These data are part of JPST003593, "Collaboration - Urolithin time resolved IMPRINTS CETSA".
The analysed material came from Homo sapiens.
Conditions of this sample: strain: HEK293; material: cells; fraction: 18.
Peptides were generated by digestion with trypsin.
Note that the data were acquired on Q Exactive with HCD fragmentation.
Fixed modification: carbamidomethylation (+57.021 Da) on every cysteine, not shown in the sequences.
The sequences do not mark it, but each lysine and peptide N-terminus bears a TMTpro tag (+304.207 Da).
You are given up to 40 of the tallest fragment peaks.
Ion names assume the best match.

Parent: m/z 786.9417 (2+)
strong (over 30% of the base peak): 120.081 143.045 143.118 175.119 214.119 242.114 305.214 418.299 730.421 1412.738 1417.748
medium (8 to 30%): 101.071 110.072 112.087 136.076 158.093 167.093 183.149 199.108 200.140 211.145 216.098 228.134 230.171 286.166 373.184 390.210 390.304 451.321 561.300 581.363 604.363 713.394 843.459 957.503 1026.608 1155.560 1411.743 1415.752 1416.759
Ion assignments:
* 175.119 = y1 +R
* 390.210 = y3 +SQ
* 730.421 = y6 +NLL
* 418.299 = b1 +L
* 581.363 = b2 +Y
* 843.459 = b4 +FD
* 957.503 = b5 +N
* 158.093 = y1-NH3
* 373.184 = y3-NH3
* 713.394 = y6-NH3
* 390.304 = a1
* 200.140 = int(NL-CO)
* 216.098 = int(SQ)
* 228.134 = int(NL)
* 101.071 = Imm-Q
* 112.087 = Imm-R-NH3
* 120.081 = Imm-F
* 136.076 = Imm-Y
* 305.214 = tag ion
Best match: LYFDNLLSQR (confident, 99%)
Modified residues: only the fixed ones | Formula: C66[13C]7H114N16[15N]2O20 | Theoretical neutral mass: 1571.8632 Da | Error: +3.6 ppm | Explained intensity: 51% | Bonds covered: 6 of 9 | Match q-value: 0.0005 | Source protein: Structural maintenance of chromosomes protein 6 (SMC6, Q96SB8) | Measured neutral mass: 1571.869 Da | Order not shown by the fragments: F3-D4, S8-Q9